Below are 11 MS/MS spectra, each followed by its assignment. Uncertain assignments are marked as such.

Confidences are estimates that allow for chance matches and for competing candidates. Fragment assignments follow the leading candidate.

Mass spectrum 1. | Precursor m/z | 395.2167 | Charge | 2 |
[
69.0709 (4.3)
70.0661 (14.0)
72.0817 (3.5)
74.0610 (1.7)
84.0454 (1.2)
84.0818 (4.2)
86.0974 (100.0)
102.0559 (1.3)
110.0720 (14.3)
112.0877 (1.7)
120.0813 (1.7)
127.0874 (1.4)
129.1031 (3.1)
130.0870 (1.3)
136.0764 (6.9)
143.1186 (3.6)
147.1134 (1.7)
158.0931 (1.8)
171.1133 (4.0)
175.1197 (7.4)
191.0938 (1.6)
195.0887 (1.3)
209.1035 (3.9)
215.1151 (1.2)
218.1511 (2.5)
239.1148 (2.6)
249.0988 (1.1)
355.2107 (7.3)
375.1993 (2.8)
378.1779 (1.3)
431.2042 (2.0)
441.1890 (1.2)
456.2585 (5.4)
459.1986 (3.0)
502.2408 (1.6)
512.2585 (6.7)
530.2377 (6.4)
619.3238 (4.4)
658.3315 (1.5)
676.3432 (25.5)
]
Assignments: {"Imm-L/I": 86.0974, "y6": 676.3432, "Imm-H": 110.0720, "y3": 355.2107, "Imm-Y": 136.0764, "y4": 456.2585, "y5": 619.3238, "Imm-K-NH3": 84.0818, "b2": 171.1133, "int. HA": 209.1035, "a2": 143.1186, "y1-H2O": 129.1031, "int. GYTH": 459.1986, "int. TH": 239.1148, "y2": 218.1511, "Imm-T": 74.0610, "y1": 147.1134, "y6-H2O": 658.3315, "y1-NH3": 130.0870}
Putative peptide: IGYTHAK
Certainty: 95%
Mods: none
Matched intensity: 75%
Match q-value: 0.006
Protein match: Probable cytosol aminopeptidase (pepA, A0ABY3Z7W7)
Precursor neutral mass: 788.419 Da

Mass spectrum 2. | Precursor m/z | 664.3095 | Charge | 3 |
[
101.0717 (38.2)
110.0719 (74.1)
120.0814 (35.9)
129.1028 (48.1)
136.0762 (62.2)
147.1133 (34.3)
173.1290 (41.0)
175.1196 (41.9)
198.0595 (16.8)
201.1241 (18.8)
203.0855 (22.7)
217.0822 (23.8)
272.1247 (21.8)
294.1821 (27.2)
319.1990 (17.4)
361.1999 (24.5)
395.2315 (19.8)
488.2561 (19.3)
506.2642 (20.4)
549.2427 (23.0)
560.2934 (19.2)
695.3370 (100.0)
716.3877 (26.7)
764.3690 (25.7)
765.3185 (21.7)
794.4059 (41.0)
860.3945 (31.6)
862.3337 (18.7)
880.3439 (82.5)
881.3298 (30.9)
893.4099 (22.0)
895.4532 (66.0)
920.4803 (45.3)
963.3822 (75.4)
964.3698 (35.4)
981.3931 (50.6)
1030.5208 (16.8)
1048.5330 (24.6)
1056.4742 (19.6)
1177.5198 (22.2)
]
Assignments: -
Putative peptide: no reliable match
Precursor neutral mass: 1989.907 Da

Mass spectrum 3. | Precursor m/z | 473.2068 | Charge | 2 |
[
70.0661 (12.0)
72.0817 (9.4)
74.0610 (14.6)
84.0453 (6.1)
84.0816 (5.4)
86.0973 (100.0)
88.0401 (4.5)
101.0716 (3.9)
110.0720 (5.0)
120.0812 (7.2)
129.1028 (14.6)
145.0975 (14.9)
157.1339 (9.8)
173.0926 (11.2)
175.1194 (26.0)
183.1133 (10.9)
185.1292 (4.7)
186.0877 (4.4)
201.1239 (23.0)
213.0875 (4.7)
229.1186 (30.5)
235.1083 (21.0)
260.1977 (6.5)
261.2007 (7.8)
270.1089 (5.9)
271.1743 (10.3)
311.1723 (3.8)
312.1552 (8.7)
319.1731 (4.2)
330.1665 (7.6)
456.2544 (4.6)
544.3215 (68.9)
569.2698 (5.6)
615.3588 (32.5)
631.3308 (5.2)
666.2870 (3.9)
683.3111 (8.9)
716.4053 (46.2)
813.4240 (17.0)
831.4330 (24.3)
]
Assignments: {"y1": 175.1194, "a2": 235.1083, "y6": 683.3111, "Imm-F": 120.0812, "y5": 569.2698, "a1": 88.0401, "y3": 319.1731, "y6-NH3": 666.2870}
Putative peptide: DFNSYGSR
Certainty: 80%
Runners-up: something unlisted [20%]
Precursor neutral mass: 944.399 Da

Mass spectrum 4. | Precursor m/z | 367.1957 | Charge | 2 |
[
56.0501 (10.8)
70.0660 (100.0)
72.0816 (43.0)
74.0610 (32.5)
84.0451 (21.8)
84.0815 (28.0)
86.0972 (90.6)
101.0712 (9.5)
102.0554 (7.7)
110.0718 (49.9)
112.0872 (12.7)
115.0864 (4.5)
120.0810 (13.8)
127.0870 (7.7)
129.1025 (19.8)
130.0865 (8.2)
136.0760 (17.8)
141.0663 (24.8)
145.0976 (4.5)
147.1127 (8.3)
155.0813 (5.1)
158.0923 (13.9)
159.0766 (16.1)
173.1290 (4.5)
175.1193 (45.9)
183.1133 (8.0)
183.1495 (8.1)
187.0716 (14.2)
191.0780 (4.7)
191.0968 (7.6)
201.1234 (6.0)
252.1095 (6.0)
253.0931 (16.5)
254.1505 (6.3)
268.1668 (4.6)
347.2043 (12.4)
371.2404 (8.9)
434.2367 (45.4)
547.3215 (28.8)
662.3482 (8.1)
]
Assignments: {"Imm-L/I": 86.0972, "y1": 175.1193, "y4": 434.2367, "Imm-T": 74.0610, "y5": 547.3215, "a2": 159.0766, "b2": 187.0716, "y1-NH3": 158.0923, "Imm-R-NH3": 112.0872, "y3": 347.2043, "y6": 662.3482}
Putative peptide: ADLSTAR
Certainty: 90%
Mods: none
Matched intensity: 41%
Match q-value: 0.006
Protein match: Glutamine synthetase (glnA3, A0ABY3Z7X3)
Precursor neutral mass: 732.377 Da

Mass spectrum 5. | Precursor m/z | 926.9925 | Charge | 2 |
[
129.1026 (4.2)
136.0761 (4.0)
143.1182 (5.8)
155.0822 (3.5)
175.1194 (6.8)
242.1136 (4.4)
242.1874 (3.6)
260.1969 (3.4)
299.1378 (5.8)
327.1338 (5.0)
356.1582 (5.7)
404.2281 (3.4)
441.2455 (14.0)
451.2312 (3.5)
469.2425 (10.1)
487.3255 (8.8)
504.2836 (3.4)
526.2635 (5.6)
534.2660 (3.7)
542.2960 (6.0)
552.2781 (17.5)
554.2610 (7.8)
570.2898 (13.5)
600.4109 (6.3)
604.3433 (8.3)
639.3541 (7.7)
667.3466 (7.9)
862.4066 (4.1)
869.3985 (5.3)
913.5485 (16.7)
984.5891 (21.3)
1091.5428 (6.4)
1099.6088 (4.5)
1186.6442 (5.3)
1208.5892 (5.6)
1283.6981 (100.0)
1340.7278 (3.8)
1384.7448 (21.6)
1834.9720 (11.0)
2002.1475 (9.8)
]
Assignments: -
Putative peptide: none found
Precursor neutral mass: 1851.970 Da

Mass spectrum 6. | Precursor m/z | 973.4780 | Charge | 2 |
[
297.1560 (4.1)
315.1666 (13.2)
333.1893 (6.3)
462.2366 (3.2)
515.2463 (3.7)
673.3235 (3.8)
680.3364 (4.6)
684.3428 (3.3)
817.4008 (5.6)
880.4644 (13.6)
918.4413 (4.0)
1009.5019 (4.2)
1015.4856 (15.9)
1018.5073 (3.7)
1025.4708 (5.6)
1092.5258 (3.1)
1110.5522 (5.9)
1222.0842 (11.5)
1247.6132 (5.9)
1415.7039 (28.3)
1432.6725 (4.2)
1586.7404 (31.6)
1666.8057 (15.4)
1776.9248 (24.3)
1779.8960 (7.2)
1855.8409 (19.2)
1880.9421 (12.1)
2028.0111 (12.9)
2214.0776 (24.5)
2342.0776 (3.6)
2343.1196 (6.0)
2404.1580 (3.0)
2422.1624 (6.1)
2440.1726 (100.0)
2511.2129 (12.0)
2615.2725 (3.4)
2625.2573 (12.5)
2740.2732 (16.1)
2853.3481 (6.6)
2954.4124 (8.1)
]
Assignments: -
Putative peptide: no peptide assigned
Precursor neutral mass: 1944.941 Da

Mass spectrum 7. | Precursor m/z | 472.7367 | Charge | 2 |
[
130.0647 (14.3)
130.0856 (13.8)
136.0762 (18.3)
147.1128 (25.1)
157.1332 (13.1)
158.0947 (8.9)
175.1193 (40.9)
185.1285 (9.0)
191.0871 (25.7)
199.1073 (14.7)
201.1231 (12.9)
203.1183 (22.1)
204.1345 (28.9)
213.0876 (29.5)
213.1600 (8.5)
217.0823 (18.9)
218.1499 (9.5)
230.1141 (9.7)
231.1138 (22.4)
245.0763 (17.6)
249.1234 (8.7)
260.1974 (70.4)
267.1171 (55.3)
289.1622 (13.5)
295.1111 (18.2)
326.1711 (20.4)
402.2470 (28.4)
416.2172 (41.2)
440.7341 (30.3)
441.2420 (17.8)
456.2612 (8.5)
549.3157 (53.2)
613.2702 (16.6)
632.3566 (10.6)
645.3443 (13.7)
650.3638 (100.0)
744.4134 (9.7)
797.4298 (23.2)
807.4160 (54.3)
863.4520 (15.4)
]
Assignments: -
Putative peptide: unidentified
Precursor neutral mass: 943.459 Da

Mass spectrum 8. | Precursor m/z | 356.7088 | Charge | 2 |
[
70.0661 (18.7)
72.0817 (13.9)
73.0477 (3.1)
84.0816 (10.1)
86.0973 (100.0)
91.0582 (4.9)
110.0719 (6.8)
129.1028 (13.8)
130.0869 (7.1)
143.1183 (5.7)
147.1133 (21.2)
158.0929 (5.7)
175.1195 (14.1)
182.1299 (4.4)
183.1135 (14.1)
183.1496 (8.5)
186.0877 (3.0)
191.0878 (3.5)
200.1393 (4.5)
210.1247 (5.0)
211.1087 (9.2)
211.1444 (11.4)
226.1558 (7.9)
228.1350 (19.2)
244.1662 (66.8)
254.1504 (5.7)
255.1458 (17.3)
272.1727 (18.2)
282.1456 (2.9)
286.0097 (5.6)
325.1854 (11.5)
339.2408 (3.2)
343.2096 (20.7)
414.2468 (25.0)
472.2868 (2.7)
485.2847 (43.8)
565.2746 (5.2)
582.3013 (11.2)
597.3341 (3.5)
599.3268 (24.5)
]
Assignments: {"Imm-L/I": 86.0973, "y5": 485.2847, "y4": 414.2468, "y6": 599.3268, "y3": 343.2096, "b2": 228.1350, "Imm-P": 70.0661, "y2": 272.1727, "y2-NH3": 255.1458, "y1": 175.1195, "y6-NH3": 582.3013, "b2-NH3": 211.1087, "y1-NH3": 158.0929, "b2-H2O": 210.1247, "a2": 200.1393, "int. NA": 186.0877, "b3-NH3": 282.1456}
Putative peptide: LNAAAPR
Certainty: 98%
Mods: none
Matched intensity: 59%
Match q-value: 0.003
Protein match: Phosphate acetyltransferase (pta, A0ABY3YY03)
Precursor neutral mass: 711.403 Da

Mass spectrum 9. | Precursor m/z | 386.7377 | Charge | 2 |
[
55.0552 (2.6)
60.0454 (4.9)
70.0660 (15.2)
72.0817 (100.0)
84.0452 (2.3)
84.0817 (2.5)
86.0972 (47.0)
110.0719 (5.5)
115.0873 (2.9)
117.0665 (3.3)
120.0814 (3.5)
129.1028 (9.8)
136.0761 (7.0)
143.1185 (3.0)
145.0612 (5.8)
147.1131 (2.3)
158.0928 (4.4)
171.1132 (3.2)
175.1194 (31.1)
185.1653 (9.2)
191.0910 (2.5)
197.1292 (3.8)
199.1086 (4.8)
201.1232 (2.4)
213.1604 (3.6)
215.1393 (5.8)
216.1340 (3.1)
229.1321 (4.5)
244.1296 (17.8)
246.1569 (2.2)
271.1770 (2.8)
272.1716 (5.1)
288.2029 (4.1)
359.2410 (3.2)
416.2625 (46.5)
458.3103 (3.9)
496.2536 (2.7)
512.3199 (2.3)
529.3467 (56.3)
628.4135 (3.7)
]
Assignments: {"Imm-V": 72.0817, "y5": 529.3467, "Imm-L/I": 86.0972, "y4": 416.2625, "y1": 175.1194, "b3": 244.1296, "int. VL-CO": 185.1653, "b2": 145.0612, "a1": 60.0454, "y2-NH3": 229.1321, "y1-NH3": 158.0928, "y6": 628.4135, "int. VL": 213.1604, "a2": 117.0665, "int. LG": 171.1132, "y3": 359.2410, "a3": 216.1340, "int. LG-CO": 143.1185, "y5-NH3": 512.3199, "y2": 246.1569}
Putative peptide: SGVLGLAR
Certainty: 98%
Mods: none
Matched intensity: 80%
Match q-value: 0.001
Protein match: Uncharacterized protein (SRIMR7_36810, A0ABY3ZBN4)
Precursor neutral mass: 771.461 Da

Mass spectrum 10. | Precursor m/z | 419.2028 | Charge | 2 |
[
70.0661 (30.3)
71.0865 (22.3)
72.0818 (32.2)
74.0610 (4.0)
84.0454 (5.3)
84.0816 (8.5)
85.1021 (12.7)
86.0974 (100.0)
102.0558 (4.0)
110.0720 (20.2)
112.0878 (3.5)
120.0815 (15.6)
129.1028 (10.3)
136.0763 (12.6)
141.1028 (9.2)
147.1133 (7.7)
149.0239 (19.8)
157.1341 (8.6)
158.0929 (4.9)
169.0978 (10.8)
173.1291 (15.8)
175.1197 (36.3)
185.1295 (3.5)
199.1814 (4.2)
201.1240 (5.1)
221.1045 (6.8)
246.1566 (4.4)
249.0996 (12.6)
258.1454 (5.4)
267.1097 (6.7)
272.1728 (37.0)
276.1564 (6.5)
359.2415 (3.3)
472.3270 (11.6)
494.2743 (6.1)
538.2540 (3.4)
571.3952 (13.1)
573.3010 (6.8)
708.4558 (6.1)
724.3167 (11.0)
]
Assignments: {"Imm-L/I": 86.0974, "Imm-F": 120.0815, "y6": 724.3167, "y1-H2O": 129.1028, "Imm-K-NH3": 84.0816, "y1": 147.1133, "y2": 276.1564, "y2-H2O": 258.1454, "Imm-E-H2O": 84.0454, "Imm-E": 102.0558, "y4": 538.2540}
Putative peptide: IGEFDEK
Certainty: 70%
Runners-up: something unlisted [30%]
Precursor neutral mass: 836.391 Da

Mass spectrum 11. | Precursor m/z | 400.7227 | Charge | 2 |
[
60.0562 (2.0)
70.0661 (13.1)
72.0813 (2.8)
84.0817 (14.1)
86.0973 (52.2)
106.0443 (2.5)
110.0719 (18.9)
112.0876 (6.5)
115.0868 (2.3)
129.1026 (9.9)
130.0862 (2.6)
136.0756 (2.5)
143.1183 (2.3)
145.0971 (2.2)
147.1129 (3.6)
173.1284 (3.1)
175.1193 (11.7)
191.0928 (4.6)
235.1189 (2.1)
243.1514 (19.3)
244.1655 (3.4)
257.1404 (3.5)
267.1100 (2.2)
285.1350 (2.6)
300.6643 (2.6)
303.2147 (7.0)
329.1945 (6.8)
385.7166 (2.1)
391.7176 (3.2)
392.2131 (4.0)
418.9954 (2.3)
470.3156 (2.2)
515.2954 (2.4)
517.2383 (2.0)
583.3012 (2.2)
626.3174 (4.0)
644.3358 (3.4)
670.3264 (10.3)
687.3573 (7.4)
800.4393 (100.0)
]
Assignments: {"parent": 800.4393, "Imm-L/I": 86.0973, "y4^2+": 243.1514, "Imm-P": 70.0661, "y1": 175.1193, "y6-NH3": 670.3264, "y6": 687.3573, "y3": 329.1945, "Imm-R-NH3": 112.0876, "parent-NH3^2+": 392.2131, "parent-H2O^2+": 391.7176, "a2": 173.1284, "y5^2+": 300.6643, "y5-NH3": 583.3012}
Putative peptide: ISDRPGR
Certainty: 90%
Mods: none
Matched intensity: 69%
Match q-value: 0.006
Protein match: Cobalamin-independent synthase, Catalytic domain (SRIMR7_11765, A0ABY3YYZ6)
Precursor neutral mass: 799.431 Da

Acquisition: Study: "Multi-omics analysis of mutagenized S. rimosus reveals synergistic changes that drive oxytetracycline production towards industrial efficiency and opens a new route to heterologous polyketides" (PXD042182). The biological material was derived from Streptomyces rimosus subsp. rimosus. Proteolysis was carried out with trypsin. Run on Q Exactive HF. Note that fragments of known charge are reported as if singly charged.